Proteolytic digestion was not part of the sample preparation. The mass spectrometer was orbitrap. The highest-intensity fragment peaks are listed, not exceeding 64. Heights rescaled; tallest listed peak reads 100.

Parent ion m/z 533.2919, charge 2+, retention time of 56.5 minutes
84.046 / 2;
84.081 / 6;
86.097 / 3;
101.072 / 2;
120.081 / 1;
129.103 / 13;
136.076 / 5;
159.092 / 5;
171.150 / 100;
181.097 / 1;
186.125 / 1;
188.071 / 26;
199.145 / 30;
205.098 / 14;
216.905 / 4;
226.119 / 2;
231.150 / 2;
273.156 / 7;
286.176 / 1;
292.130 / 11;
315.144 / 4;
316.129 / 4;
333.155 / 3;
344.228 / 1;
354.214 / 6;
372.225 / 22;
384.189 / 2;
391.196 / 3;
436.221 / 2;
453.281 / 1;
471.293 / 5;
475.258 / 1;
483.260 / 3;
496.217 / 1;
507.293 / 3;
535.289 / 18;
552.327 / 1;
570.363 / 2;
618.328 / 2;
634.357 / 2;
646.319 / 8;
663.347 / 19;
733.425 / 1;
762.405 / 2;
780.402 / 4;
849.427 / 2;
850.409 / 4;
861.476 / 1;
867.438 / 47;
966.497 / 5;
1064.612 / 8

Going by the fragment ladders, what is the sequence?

The precursor's neutral mass is 1064.569 Da, given m/z 533.2919 and charge 2+.

The y-ion series, read from the C-terminus, with a start of 19.018 (water plus a proton):
y1 205.098: +186.080 = W
y2 333.155: +128.057 = Q
y3 496.217: +163.062 = Y
y? 780.402: +284.185 = a gap (could be K + R, in either order)
y? 867.438: +87.036 = S
y? 966.497: +99.059 = V
Interval from the last y ion to the full peptide (MH+): 99.08 = V

b-ion series, N-terminus onward, starting at 1.007 (a proton):
b2 199.145: +198.138 = perhaps V + V
b3 286.176: +87.031 = S
b5 471.293: +185.117 = a gap (could be G + K, in either order)
b6 570.363: +99.070 = V
b7 733.425: +163.062 = Y
b8 861.476: +128.051 = Q
Step from the last b ion to MH+ less water: 186.09 = W

Putting the steps together: VVS[185.117 Da]VYQW. This is not a full sequence.

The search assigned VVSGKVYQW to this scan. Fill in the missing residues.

GK accounts for the 185.117 gap (calc. 185.116).
Total: 1064.565 Da calculated, 1064.569 Da from the precursor.

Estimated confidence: confident
What each peak is: 84.05: imm Q-NH3; 84.08: imm K-NH3; 101.07: imm Q; 136.08: imm Y; 159.09: imm W; 171.15: a2; 186.13: internal GK; 199.15: b2; 205.10: y1; 273.16: internal SGK; 286.18: b3; 292.13: internal YQ; 315.14: y2-H2O; 316.13: y2-NH3; 333.16: y2; 372.23: internal VSGK; 391.20: internal VYQ; 453.28: b5-H2O; 471.29: b5; 496.22: y3; 570.36: b6; 733.43: b7; 780.40: y6; 849.43: y7-H2O; 850.41: y7-NH3; 861.48: b8; 867.44: y7; 966.50: y8